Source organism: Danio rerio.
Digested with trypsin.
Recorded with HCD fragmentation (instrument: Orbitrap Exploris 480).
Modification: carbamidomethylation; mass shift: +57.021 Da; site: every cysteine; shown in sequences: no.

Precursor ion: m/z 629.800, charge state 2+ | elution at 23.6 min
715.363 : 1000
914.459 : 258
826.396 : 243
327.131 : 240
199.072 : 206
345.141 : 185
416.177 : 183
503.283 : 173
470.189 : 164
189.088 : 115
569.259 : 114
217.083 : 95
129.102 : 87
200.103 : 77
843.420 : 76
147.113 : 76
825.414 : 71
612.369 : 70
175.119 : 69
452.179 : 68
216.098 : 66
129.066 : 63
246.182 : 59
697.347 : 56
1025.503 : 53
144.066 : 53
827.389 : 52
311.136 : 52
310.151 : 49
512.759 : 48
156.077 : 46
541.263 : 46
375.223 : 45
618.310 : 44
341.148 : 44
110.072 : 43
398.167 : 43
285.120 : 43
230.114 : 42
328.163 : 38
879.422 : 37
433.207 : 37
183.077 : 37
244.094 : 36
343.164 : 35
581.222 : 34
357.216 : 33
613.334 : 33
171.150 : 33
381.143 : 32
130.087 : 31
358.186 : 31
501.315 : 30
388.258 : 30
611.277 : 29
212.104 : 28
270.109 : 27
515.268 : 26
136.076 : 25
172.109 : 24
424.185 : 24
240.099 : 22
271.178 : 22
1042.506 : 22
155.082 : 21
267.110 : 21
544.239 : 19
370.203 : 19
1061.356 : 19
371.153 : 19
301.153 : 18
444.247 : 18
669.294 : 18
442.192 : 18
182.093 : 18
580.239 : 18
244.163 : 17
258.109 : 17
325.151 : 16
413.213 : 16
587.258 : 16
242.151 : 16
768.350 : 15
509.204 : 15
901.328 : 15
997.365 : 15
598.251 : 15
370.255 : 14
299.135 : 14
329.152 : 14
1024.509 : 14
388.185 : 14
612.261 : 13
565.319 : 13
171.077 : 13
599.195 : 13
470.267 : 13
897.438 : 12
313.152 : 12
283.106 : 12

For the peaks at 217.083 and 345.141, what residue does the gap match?
Gap of 128.058 observed, consistent with residue mass 128.059 for glutamine (Q).

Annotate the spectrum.
| m/z | ion |
|---|---|
| 147.113 | y1 |
| 246.182 | y2 |
| 375.223 | y3 |
| 503.283 | y5 |
| 618.310 | y6 |
| 715.363 | y7 |
| 358.186 | y7(2+) |
| 843.420 | y8 |
| 914.459 | y9 |
| 217.083 | b2 |
| 345.141 | b3 |
| 416.177 | b4 |
| 544.239 | b5 |
| 129.102 | y1-H2O |
| 130.087 | y1-NH3 |
| 357.216 | y3-H2O |
| 697.347 | y7-H2O |
| 825.414 | y8-H2O |
| 826.396 | y8-NH3 |
| 413.213 | y8-H2O(2+) |
| 897.438 | y9-NH3 |
| 1024.509 | y10-H2O |
| 512.759 | y10-H2O(2+) |
| 199.072 | b2-H2O |
| 327.131 | b3-H2O |
| 398.167 | b4-H2O |
| 189.088 | a2 |
| 388.185 | a4 |
| 129.066 | internal-GA |
| 172.109 | internal-QA-CO |
| 200.103 | internal-QA |
| 212.104 | internal-TQ-H2O |
| 230.114 | internal-TQ |
| 240.099 | internal-GAE-H2O |
| 244.094 | internal-DGA |
| 258.109 | internal-GAE |
| 270.109 | internal-PDG |
| 301.153 | internal-TQA |
| 328.163 | internal-QAQ |
| 341.148 | internal-QPD |
| 470.189 | internal-PDGAE |
| 569.259 | internal-PDGAEV |

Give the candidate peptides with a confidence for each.
- DTQAQPDGAEVK (0.99)

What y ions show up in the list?
y1, y2, y3, y5, y6, y7, y8 and y9.

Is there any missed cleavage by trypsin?
Zero.